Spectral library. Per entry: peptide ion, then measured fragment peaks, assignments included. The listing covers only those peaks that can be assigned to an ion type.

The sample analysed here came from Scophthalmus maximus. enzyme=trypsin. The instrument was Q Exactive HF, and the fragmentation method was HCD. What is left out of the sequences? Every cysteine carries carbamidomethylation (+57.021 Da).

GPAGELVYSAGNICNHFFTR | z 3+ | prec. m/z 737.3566
110.071(238) imm(H)
120.081(272) imm(F)
127.087(632) a2
136.076(657) imm(Y)
155.081(768) b2
175.119(250) y1
226.118(346) b3
394.172(226) b5-H2O
412.184(238) b5
525.269(258) b6
570.306(243) y4
633.298(243) y10 2+
668.812(202) y11 2+
669.315(264) y11 2+ isotope
707.354(182) y5
712.329(578) y12 2+
785.339(223) y13-NH3 2+
793.862(999) y13 2+
843.398(551) y14 2+
899.939(358) y15 2+
981.440(499) y7
992.977(306) y17 2+
1028.487(197) y18 2+
1094.516(196) y8
1265.585(282) y10
1423.651(222) y12
1586.734(192) y13
Probability correct: 99%

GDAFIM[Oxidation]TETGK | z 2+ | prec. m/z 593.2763
120.081(638) imm(F)
129.102(218) y1-H2O
130.087(64) y1-NH3
145.061(128) a2
147.113(172) y1
173.056(202) b2
191.118(208) internal AF-CO
204.134(158) y2
216.097(106) a3
219.113(137) internal AF
226.083(85) b3-H2O
233.165(180) internal FI-CO
244.093(762) b3
249.092(63) internal M[Oxidation]T
261.160(71) internal FI
305.182(201) y3
363.166(208) a4
391.161(189) b4
398.198(162) y7 2+
434.224(71) y4
471.736(192) y8 2+
535.273(319) y5
618.309(274) y6-CH4SO
664.293(73) y6-H2O
682.308(980) y6
731.395(417) y7-CH4SO
777.382(66) y7-H2O
795.392(999) y7
942.455(398) y8
1013.494(82) y9
Probability correct: 99%

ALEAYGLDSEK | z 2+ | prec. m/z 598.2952
129.102(67) y1-H2O
136.076(196) imm(Y)
147.113(95) y1
157.134(999) a2
185.129(627) b2
314.172(250) b3
363.190(93) y3
406.195(77) y7 2+
478.216(154) y4
648.321(536) y6
811.385(524) y7
882.419(626) y8
993.458(164) y9-H2O
1011.461(644) y9
Probability correct: 99%

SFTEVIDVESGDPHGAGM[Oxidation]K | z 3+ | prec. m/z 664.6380
110.072(208) imm(H)
120.081(301) imm(F)
129.102(999) y1-H2O
147.113(177) y1
207.113(506) a2
235.109(256) b2
328.190(90) internal VID
330.165(88) internal TEV
336.158(123) b3
357.175(148) y7 2+
479.231(87) y5
546.255(84) b5-H2O
658.292(210) y13 2+
713.339(388) y7
714.818(180) y14 2+
873.446(104) b8-H2O
972.428(132) y10
1037.470(107) y11-CH4SO
1101.465(171) y11
Probability correct: 99%